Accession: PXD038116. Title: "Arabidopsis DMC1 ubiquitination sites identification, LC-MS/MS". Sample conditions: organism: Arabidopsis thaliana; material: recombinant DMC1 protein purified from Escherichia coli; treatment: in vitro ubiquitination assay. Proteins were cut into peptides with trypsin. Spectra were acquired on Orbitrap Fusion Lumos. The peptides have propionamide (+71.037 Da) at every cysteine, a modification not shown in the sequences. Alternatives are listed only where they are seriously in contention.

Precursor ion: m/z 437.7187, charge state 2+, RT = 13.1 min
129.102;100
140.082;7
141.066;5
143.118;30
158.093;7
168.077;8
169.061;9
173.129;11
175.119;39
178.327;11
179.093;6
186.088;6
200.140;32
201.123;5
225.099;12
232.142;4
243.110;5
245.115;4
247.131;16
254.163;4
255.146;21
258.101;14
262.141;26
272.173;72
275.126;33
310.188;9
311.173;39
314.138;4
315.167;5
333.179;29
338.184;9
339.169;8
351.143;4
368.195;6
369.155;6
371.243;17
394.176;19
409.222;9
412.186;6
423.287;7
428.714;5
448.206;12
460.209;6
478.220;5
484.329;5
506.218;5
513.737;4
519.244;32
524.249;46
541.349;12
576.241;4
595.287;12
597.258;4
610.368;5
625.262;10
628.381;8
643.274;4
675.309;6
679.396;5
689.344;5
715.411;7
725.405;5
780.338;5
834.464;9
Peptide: QGGIADAKD, probability 99%
Modified residues: none
Calculated mass: 873.4192 Da
Explained intensity: 28%
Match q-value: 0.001
Observed mass: 873.423 Da
Order not shown by the fragments: Q1-G2, K8-D9
Labelled peaks: 158.093 is a2, 168.077 is b2-H2O, 169.061 is b2-NH3, 186.088 is b2, 225.099 is b3-H2O, 243.110 is b3, 245.115 is y2-NH3, 262.141 is y2, 315.167 is y3-H2O, 333.179 is y3, 338.184 is b4-H2O, 339.169 is b4-NH3, 409.222 is b5-H2O, 428.714 is precursor-H2O++, 448.206 is y4, 519.244 is y5, 524.249 is b6-H2O, 595.287 is b7-H2O, 689.344 is y7